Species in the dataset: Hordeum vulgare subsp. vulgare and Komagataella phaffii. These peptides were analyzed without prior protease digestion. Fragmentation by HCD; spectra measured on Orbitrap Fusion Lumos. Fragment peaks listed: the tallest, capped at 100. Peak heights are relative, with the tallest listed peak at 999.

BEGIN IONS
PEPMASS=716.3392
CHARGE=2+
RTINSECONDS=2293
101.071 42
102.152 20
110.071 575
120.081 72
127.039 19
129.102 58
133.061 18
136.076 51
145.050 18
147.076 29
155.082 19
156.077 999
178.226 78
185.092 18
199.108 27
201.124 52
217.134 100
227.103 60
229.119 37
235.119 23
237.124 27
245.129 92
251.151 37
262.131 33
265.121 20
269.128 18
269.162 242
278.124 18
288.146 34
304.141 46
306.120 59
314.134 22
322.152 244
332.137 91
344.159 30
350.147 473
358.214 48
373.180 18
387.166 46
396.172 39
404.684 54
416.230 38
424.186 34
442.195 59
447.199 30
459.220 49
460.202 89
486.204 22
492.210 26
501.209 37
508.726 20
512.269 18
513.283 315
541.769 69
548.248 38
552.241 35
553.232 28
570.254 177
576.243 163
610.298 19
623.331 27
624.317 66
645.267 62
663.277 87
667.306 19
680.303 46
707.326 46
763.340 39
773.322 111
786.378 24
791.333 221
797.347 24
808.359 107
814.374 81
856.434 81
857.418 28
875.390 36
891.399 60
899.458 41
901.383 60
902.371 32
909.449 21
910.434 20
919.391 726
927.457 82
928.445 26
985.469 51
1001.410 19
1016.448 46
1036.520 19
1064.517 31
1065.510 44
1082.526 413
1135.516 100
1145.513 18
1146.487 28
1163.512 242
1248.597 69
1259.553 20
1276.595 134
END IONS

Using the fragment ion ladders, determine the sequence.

With m/z 716.3392 and charge 2+, the precursor has a neutral mass of 1430.664 Da.

y series, C-terminal residue first, counted from water plus a proton (19.018):
y1 156.077: +137.059 = H
y2 269.162: +113.085 = L/I
y3 416.230: +147.068 = F
y4 513.283: +97.053 = P
y ion 856.434: +343.151 = an unassigned stretch
y ion 985.469: +129.035 = E
y ion 1082.526: +97.057 = P
Taking the last y ion from MH+ leaves 349.15 = a gap that could be W + Y

Beginning at a proton (1.007), read the b ions from the N-terminus:
b ion 350.147: +349.140 = a gap that could be W + Y
b ion 447.199: +97.052 = P
b ion 576.243: +129.044 = E
b ion 663.277: +87.034 = S
b ion 791.333: +128.056 = Q
b ion 919.391: +128.058 = Q
b ion 1016.448: +97.057 = P
b ion 1163.512: +147.064 = F
b ion 1276.595: +113.083 = L/I
The whole peptide (MH+ - H2O) lies 137.07 above the last b ion, matching H

Reading, N- to C-terminus: [349.140 Da]PESQQPFLH (unresolved stretches are given as masses). Leu and Ile weigh the same, so both are written L.

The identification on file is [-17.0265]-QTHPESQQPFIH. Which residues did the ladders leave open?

[-17.0265]-QTH accounts for the 349.140 gap (calc. 349.139).
Total: 1430.658 Da calculated, 1430.664 Da from the precursor.

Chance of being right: 99%
Fragment ions: 101.071: Imm-Q | 110.071: Imm-H | 120.081: Imm-F | 156.077: y_1 | 185.092: a_2 | 199.108: int. PE-CO | 217.134: int. PF-CO | 227.103: int. PE | 235.119: int. HP | 245.129: int. PF | 251.151: y_2-H2O | 269.162: y_2 | 314.134: int. PES | 322.152: a_3 | 332.137: b_6++ | 344.159: int. SQQ | 350.147: b_3 | 358.214: int. PFI | 387.166: b_7-H2O++ | 396.172: b_7++ | 416.230: y_3 | 442.195: int. PESQ | 447.199: b_4 | 460.202: b_8++ | 508.726: b_9++ | 513.283: y_4 | 541.769: y_9++ | 548.248: a_5 | 570.254: int. PESQQ | 576.243: b_5 | 610.298: y_10++ | 624.317: y_5-NH3 | 645.267: b_6-H2O | 663.277: b_6 | 667.306: int. PESQQP | 707.326: p-H2O++ | 763.340: a_7 | 773.322: b_7-H2O | 791.333: b_7 | 856.434: y_7 | 891.399: a_8 | 901.383: b_8-H2O | 902.371: b_8-NH3 | 919.391: b_8 | 985.469: y_8 | 1016.448: b_9 | 1064.517: y_9-H2O | 1065.510: y_9-NH3 | 1082.526: y_9 | 1135.516: a_10 | 1145.513: b_10-H2O | 1146.487: b_10-NH3 | 1163.512: b_10 | 1248.597: a_11 | 1276.595: b_11